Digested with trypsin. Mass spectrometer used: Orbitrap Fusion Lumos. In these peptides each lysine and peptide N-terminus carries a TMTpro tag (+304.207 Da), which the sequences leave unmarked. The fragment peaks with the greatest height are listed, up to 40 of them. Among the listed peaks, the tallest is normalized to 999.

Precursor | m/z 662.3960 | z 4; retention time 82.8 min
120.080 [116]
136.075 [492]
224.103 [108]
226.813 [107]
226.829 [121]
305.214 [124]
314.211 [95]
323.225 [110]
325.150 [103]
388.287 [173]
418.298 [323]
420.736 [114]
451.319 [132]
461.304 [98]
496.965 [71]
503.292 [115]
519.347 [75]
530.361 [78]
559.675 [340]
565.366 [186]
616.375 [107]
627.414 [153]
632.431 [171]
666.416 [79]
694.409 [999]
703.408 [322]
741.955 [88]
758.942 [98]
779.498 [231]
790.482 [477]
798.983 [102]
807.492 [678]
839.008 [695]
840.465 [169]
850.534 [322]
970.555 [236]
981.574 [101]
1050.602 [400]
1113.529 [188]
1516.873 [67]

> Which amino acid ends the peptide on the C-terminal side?
R = arginine.

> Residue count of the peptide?
Its length is 18 residues.

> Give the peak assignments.
- 503.29: y5
- 616.38: y6
- 703.41: y7
- 840.47: y8
- 420.74: y8 2+
- 1050.60: y10
- 741.96: y11 2+
- 790.48: y12 2+
- 839.01: y13 2+
- 559.68: y13 3+
- 418.30: b1
- 565.37: b2
- 694.41: b3
- 807.49: b4
- 970.56: b5
- 798.98: b8 2+
- 666.42: a3
- 779.50: a4
- 530.36: internal-PK
- 627.41: internal-PPK
- 120.08: imm F
- 136.08: imm Y
- 305.21: cleaved tag

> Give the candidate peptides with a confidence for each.
  IFEIYPPKPLHSIALGSR: 0.99

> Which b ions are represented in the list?
b1, b2, b3, b4, b5 and b8.

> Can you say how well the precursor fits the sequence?
The m/z calculates to 662.3961, so the error is -0.2 ppm.

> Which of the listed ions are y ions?
y5, y6, y7, y8, y10, y11, y12 and y13.

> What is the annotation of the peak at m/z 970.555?
At m/z 970.555: b5, corresponding to the first 5 residues (IFEIY), charge 1+.